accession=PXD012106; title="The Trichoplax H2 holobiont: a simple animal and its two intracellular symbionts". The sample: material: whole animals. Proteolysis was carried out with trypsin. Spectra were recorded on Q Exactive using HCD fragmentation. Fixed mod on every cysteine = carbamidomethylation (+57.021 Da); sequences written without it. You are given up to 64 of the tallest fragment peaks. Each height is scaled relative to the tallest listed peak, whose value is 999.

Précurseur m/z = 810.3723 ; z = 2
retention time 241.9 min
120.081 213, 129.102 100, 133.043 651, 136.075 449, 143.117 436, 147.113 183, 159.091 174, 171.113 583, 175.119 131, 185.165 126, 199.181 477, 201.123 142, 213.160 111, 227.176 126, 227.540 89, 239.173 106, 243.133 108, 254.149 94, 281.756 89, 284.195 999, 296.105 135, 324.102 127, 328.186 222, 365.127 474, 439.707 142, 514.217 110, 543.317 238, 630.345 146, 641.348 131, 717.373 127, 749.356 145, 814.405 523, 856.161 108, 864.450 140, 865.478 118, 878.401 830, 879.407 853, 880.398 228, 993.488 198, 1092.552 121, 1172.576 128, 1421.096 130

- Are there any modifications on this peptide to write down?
  Modifications to report: none.

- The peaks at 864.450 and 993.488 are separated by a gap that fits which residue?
  Difference 129.038, in line with glutamate (E) (residue mass 129.043).

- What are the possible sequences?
  GFCYVEFSSPEGLK
Confidence: 0.99
Other candidates: -

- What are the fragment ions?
  * 120.081 = imm(F)
* 129.102 = y1-H2O
* 133.043 = imm(C(cam))
* 136.075 = imm(Y)
* 147.113 = y1
* 365.127 = b3
* 543.317 = y5
* 630.345 = y6
* 717.373 = y7
* 864.450 = y8
* 993.488 = y9
* 1092.552 = y10

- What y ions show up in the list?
  y1, y5, y6, y7, y8, y9 and y10.